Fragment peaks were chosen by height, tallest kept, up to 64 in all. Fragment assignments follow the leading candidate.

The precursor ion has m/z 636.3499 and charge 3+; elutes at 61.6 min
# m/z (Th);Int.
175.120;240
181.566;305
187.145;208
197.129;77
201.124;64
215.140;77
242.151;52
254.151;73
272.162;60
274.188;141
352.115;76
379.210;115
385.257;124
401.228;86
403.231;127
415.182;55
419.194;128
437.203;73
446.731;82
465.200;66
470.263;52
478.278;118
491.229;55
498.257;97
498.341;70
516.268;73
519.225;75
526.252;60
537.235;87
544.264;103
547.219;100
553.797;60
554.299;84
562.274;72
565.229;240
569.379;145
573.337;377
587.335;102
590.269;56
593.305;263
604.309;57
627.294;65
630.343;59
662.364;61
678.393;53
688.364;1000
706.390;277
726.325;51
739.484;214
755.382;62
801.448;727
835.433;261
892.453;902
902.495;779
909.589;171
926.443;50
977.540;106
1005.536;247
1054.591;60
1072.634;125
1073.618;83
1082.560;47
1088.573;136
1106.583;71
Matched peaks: 175.12 y1 | 187.15 int LT-CO | 197.13 int LT-H2O | 215.14 int LT | 242.15 b2 | 254.15 int GLT-H2O | 272.16 int GLT | 274.19 y2 | 379.21 b3 | 401.23 y6 2+ | 403.23 y3 | 415.18 int DK[Acetyl]E | 446.73 b8 2+ | 478.28 b4 | 553.80 b10 2+ | 573.34 y4 | 593.31 b5 | 630.34 precursor-H2O 3+ | 678.39 a6 | 688.36 y5 | 706.39 b6 | 801.45 y6 | 835.43 b7 | 892.45 b8 | 902.50 y7 | 977.54 a9 | 1005.54 b9 | 1054.59 y9-H2O | 1088.57 b10-H2O | 1106.58 b10
Rank 1: K[Acetyl]AHVDLEGLTLDK[Acetyl]EVR [good]
Chemical formula: C83H139N23O28 | Calculated mass: 1906.0160 Da | Precursor error: +6.2 ppm | Matched intensity: 68% | Backbone bonds with an ion: 14 of 15 | Protein: Argininosuccinate synthase (ARG1, P22768) | Residues: 295-310 | Taxon: Saccharomyces cerevisiae | Stretches of unproven order: K1-A2

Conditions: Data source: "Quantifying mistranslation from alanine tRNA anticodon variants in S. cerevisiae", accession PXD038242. The sample was prepared from Saccharomyces cerevisiae. Proteolytic enzyme: trypsin. Acquisition details: instrument Orbitrap Eclipse, fragmentation HCD.